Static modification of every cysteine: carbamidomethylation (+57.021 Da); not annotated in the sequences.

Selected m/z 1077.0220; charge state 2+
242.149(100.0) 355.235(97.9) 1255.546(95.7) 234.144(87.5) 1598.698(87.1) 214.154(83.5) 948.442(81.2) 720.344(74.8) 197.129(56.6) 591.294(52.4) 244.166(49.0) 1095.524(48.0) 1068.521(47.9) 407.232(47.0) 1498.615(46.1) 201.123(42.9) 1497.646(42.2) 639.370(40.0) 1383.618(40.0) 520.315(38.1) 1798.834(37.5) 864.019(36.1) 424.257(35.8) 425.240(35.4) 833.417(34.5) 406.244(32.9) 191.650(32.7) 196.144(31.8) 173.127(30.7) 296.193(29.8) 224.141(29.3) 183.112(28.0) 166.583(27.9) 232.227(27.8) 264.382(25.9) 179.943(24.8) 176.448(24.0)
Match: QLLSLTNQCFDIEEEVSK, probability 0.99
Modified residues: only the fixed ones
Cleavages seen: 12 of 17
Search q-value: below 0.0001
Protein: Serine/threonine-protein kinase TBK1 (TBK1, Q9UHD2)
Residues: 629-646
Organism: Homo sapiens
Order not fixed by the main ion series: Q1-L2, S4-L5, E14-V16, S17-K18
Peak labels:
242.149(100.0)(b2) 355.235(97.9)(b3) 1255.546(95.7)(y10) 234.144(87.5)(y2) 1598.698(87.1)(y13) 214.154(83.5)(a2) 948.442(81.2)(y8) 720.344(74.8)(y6) 197.129(56.6)(unassigned) 591.294(52.4)(y5) 244.166(49.0)(unassigned) 1095.524(48.0)(y9) 1068.521(47.9)(p-NH3^2) 407.232(47.0)(unassigned) 1498.615(46.1)(unassigned) 201.123(42.9)(internal LS) 1497.646(42.2)(y12) 639.370(40.0)(b6-NH3) 1383.618(40.0)(y11) 520.315(38.1)(unassigned) 1798.834(37.5)(y15) 864.019(36.1)(unassigned) 424.257(35.8)(b4-H2O) 425.240(35.4)(b4-NH3) 833.417(34.5)(y7) 406.244(32.9)(unassigned) 191.650(32.7)(unassigned) 196.144(31.8)(unassigned) 173.127(30.7)(internal LS-CO) 296.193(29.8)(unassigned) 224.141(29.3)(b2-H2O) 183.112(28.0)(internal LS-H2O) 166.583(27.9)(unassigned) 232.227(27.8)(unassigned) 264.382(25.9)(unassigned) 179.943(24.8)(unassigned) 176.448(24.0)(unassigned)

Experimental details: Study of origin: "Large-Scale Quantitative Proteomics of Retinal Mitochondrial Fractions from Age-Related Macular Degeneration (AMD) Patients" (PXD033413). Species of origin: Homo sapiens. Sample details: material: retinal pigment epithelium, organelle-enriched fraction; clinical group: early AMD (Minnesota Grading System stage 2). The digestion used trypsin. The spectra were recorded on Orbitrap Fusion Lumos.